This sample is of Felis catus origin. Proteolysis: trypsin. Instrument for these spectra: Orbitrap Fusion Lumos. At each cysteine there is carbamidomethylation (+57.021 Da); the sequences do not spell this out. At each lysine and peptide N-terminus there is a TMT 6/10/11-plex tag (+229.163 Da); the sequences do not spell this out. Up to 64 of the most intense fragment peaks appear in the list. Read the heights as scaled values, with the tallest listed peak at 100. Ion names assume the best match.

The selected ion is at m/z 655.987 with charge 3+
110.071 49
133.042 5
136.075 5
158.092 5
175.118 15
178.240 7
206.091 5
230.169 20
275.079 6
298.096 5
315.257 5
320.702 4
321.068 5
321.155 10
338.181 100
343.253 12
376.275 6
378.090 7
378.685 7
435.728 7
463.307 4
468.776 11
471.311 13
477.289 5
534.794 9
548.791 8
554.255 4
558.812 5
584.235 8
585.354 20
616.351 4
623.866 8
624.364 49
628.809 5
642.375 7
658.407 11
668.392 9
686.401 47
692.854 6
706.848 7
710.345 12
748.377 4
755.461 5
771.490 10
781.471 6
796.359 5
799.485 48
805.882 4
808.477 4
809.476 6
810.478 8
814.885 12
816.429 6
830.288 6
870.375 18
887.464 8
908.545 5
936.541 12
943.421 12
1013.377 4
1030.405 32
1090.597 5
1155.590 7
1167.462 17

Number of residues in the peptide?
The peptide has 14 residues.

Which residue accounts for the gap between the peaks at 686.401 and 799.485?
A gap of 113.084 fits leucine or isoleucine (L/I), residue mass 113.084.

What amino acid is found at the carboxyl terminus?
The residue is arginine (R).

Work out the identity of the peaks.
y1 175.118; y2 338.181; y4 554.255; y6 710.345; y7 870.375; y8 1030.405; y9 1167.462; y9++ 584.235; b1 343.253; b2 471.311; b3 585.354; b4 686.401; b5 799.485; b6 936.541; b6++ 468.776; b7++ 548.791; b8++ 628.809; b10++ 706.848; b12++ 814.885; y1-NH3 158.092; y2-NH3 321.155; y8-NH3 1013.377; b4-H2O 668.392; b5-H2O 781.471; b12-H2O++ 805.882; a1 315.257; a4 658.407; a5 771.490; a6 908.545; internal-HC 298.096; internal-CC 321.068; internal-CCG 378.090; H immonium 110.071; C(cam) immonium 133.042; Y immonium 136.075; whole tag 230.169

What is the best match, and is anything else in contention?
IQNTLHCCGVTDYR
Reliability: 0.99

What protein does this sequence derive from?
Tetraspanin (TSPAN6, A0ABI7W416), residues 147 to 160.

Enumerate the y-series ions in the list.
y1, y2, y4, y6, y7, y8 and y9.